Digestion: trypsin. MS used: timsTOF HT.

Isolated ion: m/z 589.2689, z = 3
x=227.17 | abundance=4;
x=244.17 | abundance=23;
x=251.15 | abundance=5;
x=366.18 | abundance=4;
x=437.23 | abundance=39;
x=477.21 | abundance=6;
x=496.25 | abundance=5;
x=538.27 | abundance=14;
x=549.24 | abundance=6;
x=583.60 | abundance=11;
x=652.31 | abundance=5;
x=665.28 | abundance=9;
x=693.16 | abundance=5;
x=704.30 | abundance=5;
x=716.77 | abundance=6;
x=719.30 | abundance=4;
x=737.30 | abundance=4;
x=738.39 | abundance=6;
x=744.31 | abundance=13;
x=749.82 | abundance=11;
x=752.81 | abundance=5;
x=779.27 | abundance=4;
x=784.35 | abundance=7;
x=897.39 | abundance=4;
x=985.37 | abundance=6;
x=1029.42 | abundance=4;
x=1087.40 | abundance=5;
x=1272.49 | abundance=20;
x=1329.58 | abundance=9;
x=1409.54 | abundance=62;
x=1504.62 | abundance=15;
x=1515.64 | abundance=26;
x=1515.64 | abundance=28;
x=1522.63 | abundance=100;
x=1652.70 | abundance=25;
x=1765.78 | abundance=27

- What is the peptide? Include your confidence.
  1. LHWTMDEDELHDPK (confident)

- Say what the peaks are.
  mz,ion
244.17,y2+ +PK
496.25,y4+ +HD
738.39,y6+ +EL
549.24,y9++ +DED
1329.58,y11+ +TM
665.28,y11++
1515.64,y12+ +W
1652.70,y13+ +H
251.15,b2+ +LH
437.23,b3+ +W
538.27,b4+ +T
784.35,b6+ +MD
704.30,b11++
1522.63,b12+ +D
749.82,y12-NH3++
1504.62,b12-H2O+
752.81,b12-H2O++
583.60,prec-NH3+++
1765.78,prec+
366.18,internal LHD

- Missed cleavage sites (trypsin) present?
  No.

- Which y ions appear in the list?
  y2, y4, y6, y9, y11, y12 and y13.